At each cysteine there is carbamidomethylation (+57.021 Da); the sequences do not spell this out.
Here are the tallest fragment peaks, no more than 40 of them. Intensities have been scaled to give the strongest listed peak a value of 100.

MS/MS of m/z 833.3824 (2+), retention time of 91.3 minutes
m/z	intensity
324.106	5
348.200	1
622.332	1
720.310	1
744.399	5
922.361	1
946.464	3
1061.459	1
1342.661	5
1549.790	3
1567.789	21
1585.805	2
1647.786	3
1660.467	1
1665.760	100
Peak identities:
- 744.399: y7
- 946.464: y9
- 1342.661: y13
- 324.106: b2
- 720.310: b6
- 922.361: b8
- 622.332: b6-H3PO4
- 1665.760: p
Top candidate: RS[Phospho]PLADSDGSPSLQR
Est. probability: 60%
Observed mass: 1664.750 Da

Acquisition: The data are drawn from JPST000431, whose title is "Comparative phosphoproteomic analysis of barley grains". Experimental condition: organism: Hordeum vulgare; material: seed embryo; extract: phosphopeptide enrichment (HAMMOC). The proteins were cleaved with trypsin. The measurements were made on TripleTOF 5600.